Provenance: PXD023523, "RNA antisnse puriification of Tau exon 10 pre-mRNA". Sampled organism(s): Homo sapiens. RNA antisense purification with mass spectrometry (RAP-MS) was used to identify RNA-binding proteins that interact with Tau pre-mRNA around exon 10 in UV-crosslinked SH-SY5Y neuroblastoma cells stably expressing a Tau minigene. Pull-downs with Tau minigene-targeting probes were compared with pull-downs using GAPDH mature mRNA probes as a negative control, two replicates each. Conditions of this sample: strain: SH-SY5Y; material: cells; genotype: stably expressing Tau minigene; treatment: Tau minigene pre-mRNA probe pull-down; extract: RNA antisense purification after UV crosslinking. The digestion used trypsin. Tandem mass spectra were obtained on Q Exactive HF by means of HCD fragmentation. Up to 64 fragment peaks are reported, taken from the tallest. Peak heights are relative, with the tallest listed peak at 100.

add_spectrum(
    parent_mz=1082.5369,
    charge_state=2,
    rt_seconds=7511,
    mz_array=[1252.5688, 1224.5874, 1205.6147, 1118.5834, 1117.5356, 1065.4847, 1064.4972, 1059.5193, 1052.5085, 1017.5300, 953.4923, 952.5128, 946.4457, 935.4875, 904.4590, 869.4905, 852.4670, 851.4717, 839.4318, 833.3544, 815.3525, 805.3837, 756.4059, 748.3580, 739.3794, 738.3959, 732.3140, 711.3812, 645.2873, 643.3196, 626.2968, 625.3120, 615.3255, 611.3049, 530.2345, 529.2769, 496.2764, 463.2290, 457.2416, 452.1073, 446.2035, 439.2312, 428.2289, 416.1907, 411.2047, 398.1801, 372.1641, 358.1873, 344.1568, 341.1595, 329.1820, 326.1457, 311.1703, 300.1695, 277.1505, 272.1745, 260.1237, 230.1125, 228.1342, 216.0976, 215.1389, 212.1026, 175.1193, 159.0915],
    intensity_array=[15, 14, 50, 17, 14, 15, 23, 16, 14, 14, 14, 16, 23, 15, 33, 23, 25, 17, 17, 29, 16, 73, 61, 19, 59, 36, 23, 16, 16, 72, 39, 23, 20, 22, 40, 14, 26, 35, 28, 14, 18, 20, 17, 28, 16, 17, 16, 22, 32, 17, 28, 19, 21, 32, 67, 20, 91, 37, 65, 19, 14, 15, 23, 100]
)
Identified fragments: 159.0915 (Imm-W), 260.1237 (b3), 805.3837 (y7), 1205.6147 (y11), 904.4590 (y8), 496.2764 (y4), 611.3049 (y5), 748.3580 (y6), 1118.5834 (y10), 645.2873 (b7), 372.1641 (int NAW), 1017.5300 (y9)
Likeliest peptide: GTTEANAWKSTLVGHDTFTK
Probability: 99%
PTMs: none; Molecular formula: C95H146N26O32; Share of listed intensity explained: 26%; Order not shown by the fragments: G1-T3, E4-A7, W8-K9, T17-K20